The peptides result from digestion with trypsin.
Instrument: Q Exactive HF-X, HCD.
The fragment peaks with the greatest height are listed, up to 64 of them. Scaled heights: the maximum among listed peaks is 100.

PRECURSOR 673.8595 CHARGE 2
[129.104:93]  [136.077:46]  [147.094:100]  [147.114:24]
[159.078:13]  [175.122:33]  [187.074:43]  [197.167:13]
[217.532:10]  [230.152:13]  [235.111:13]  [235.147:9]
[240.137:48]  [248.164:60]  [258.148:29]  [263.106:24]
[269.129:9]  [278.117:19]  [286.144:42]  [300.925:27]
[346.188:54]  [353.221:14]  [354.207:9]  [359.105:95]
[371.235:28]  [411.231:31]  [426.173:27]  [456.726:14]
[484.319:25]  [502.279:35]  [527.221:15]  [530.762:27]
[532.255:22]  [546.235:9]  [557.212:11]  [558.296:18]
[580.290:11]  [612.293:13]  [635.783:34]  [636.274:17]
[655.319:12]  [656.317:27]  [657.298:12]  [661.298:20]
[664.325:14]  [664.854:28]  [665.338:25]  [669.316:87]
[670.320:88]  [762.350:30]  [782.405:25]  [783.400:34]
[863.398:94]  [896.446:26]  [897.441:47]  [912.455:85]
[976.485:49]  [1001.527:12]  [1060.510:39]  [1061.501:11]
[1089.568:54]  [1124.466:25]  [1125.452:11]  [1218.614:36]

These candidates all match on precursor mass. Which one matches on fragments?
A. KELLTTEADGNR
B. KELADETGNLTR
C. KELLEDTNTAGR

Final answer: A, KELLTTEADGNR.

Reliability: 99%
Identified fragments: y1 +R (175.12), y3 +GN (346.19), y5 +AD (532.26), y6 +E (661.30), y7 +T (762.35), y8 +T (863.40), y9 +L (976.49), y10 +L (1089.57), y11 +E (1218.61), b2 +KE (258.15), b3 +L (371.24), b4 +L (484.32), b9 (1001.53), b2-H2O (240.14), b3-H2O (353.22), b3-NH3 (354.21), a2 (230.15), precursor-H2O++ (664.85)